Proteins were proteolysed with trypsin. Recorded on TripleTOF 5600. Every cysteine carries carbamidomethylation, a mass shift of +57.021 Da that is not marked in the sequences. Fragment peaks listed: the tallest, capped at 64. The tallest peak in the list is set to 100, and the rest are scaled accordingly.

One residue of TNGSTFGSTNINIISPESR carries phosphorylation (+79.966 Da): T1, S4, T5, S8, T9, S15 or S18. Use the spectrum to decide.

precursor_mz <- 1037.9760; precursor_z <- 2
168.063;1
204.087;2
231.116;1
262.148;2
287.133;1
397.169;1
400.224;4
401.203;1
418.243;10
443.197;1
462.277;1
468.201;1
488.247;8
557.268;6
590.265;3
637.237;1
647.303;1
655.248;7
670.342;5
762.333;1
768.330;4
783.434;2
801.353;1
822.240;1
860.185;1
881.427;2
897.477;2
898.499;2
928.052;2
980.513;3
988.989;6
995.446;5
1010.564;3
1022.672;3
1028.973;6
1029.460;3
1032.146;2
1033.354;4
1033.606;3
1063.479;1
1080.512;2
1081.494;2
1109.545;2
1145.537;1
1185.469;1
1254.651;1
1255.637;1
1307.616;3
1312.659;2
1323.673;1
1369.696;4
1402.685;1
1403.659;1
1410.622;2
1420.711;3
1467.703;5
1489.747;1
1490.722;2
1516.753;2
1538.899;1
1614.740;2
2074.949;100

Localized to S15: TNGSTFGSTNINIIS[+79.9663]PESR. For y2 at 262.148 and y4 at 488.247, S15 gives a match and placement on S18 gives none. The evidence from y5 at 655.248, y6 at 768.330 and y8 at 995.446 fits S15 and not T9. Localization to S15 is in line with y5 at 655.248, y6 at 768.330 and y8 at 995.446; localization to S8 is not.

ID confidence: very strong, 99%
Ions assigned: y2 at 262.15 | y4 at 488.25 | y5 at 655.25 | y6 at 768.33 | y7 at 881.43 | y8 at 995.45 | y13 at 1467.70 | y14 at 1614.74 | b11 at 1080.51 | b13 at 1307.62 | b14 at 1420.71 | y5-98 at 557.27 | y5-18 at 637.24 | y6-98 at 670.34 | y7-98 at 783.43 | y8-98 at 897.48 | y9-98 at 1010.56 | y13-98 at 1369.70 | y14-98 at 1516.75 | b5-18 at 443.20 | b6-18 at 590.27 | b11-17 at 1063.48 | b14-18 at 1402.69 | b14-17 at 1403.66 | b15-98 at 1489.75 | precursor-98(2+) at 988.99 | precursor-18(2+) at 1028.97 | precursor-17(2+) at 1029.46 | precursor at 2074.95